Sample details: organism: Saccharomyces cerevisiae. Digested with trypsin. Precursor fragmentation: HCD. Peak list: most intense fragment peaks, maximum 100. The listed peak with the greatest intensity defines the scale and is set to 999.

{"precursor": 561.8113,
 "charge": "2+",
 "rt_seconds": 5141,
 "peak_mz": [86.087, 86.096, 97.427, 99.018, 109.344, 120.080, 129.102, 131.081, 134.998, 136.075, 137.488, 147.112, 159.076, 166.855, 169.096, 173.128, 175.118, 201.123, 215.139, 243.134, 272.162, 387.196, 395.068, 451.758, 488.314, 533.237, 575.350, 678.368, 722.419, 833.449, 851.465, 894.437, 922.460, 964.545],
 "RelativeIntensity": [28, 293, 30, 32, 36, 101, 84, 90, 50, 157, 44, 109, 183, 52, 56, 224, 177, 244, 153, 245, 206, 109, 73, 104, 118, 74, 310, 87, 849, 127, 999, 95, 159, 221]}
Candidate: SAIEFSTIVR
Probability: 99%
Other possibilities: -
PTMs: none | Monoisotopic mass: 1121.6081 Da | Precursor mass error: -0.0 ppm | Explained intensity: 69% | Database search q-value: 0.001 | Observed mass: 1121.608 Da | Cleavage: one end was not made by the enzyme | Residues whose order the peaks leave open: S1-A2, T7-V9
Interpreted peaks: 86.096 -> imm. L/I, 120.080 -> imm. F, 131.081 -> a2, 159.076 -> b2, 175.118 -> y1, 215.139 -> internal TI, 243.134 -> internal IE, 272.162 -> b3, 488.314 -> y4, 575.350 -> y5, 722.419 -> y6, 833.449 -> y7-H2O, 851.465 -> y7, 964.545 -> y8